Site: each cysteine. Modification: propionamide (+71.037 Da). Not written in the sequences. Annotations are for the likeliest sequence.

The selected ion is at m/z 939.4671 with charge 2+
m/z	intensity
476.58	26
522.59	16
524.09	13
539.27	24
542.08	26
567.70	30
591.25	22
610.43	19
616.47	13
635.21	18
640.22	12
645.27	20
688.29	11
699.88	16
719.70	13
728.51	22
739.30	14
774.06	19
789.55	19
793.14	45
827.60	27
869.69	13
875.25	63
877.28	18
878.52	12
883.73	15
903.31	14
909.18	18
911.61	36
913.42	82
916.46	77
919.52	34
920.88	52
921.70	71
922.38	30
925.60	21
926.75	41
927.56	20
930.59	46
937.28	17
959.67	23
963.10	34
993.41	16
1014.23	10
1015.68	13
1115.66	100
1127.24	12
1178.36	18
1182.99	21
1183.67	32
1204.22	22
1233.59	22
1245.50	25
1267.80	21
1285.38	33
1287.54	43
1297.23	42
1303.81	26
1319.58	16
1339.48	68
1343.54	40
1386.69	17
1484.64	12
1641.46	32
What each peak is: {"539.27": "y4", "739.30": "y6", "913.42": "y8", "1014.23": "y9", "1115.66": "y10", "1343.54": "y12", "1339.48": "b13", "1484.64": "b14-H2O", "930.59": "p-H2O++"}
Assignment: TGQTFEVTTSSTVYQTK, highly likely
Calculated monoisotopic mass: 1876.9054 Da
Backbone bonds with an ion: 6 of 16
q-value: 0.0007
Source protein: Thioredoxin reductase (trxB, A0A4P9CCD3)
Residues: 87-103
Stretches of unproven order: T1-F5, E6-V7, T12-V13, Y14-K17

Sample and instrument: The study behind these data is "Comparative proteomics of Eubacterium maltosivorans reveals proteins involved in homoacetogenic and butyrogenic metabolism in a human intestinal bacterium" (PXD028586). The sample originates from Eubacterium maltosivorans. Sample details: material: cells; time: late exponential phase. Digestion: trypsin. Acquired on LTQ Orbitrap with CID. Fragments were measured at unit resolution, so match them within 0.5 m/z.